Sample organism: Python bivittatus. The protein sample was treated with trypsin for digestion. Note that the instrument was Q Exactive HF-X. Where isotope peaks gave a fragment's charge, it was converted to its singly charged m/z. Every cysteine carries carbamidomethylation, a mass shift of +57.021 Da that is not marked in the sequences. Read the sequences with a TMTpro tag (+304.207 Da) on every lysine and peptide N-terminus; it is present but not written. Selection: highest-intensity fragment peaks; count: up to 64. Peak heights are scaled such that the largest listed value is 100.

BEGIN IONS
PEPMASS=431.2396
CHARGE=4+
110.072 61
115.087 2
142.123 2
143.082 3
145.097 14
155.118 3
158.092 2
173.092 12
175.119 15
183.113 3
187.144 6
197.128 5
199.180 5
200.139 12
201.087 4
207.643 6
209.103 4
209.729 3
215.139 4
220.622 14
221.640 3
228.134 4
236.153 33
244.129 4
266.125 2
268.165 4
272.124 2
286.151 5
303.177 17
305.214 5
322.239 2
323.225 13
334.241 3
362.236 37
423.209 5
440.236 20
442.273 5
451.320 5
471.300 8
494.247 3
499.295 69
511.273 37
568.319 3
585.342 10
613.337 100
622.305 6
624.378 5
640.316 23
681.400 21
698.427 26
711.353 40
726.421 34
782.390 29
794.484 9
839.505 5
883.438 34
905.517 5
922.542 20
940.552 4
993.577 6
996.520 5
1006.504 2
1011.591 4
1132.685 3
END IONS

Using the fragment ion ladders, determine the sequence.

The uncharged mass of the precursor at m/z 431.2396 (4+) is 1720.929 Da.

Here is the y series, read from the C-terminus and starting from water plus a proton (19.018):
y1 175.119: +156.101 = R
y2 303.177: +128.058 = Q
y3 440.236: +137.059 = H
y4 511.273: +71.037 = A
y5 640.316: +129.043 = E
y6 711.353: +71.037 = A
y7 782.390: +71.037 = A
y8 883.438: +101.048 = T
y9 996.520: +113.082 = L/I
What is left from the last y ion to MH+: 725.42 = residues left unassigned

With a proton (1.007) as the starting point, the b ladder from the N-terminus reads:
b1 362.236: +361.229 = G with the terminal +304.21
b2 499.295: +137.059 = H
b3 613.337: +114.042 = N
b4 726.421: +113.084 = L/I
b5 839.505: +113.084 = L/I
b6 940.552: +101.047 = T
b7 1011.591: +71.039 = A

The match is GHNIITAAEAHQR (calculated mass 1720.929 Da). The ladders do not distinguish L from I.

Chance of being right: 99%
Ion assignments: 175.119 y1; 303.177 y2; 440.236 y3; 220.622 y3++; 511.273 y4; 640.316 y5; 711.353 y6; 782.390 y7; 883.438 y8; 996.520 y9; 362.236 b1; 499.295 b2; 613.337 b3; 726.421 b4; 839.505 b5; 940.552 b6; 1011.591 b7; 158.092 y1-NH3; 286.151 y2-NH3; 423.209 y3-NH3; 494.247 y4-NH3; 622.305 y5-H2O; 922.542 b6-H2O; 993.577 b7-H2O; 334.241 a1; 471.300 a2; 585.342 a3; 698.427 a4; 115.087 int AA-CO; 143.082 int AA; 145.097 int TA-CO; 173.092 int TA; 187.144 int IT-CO; 197.128 int IT-H2O; 200.139 int NI-CO; 201.087 int AE; 209.103 int AH; 215.139 int IT; 228.134 int NI; 244.129 int TAA; 266.125 int HQ; 272.124 int AAE; 110.072 immonium H; 305.214 cleaved tag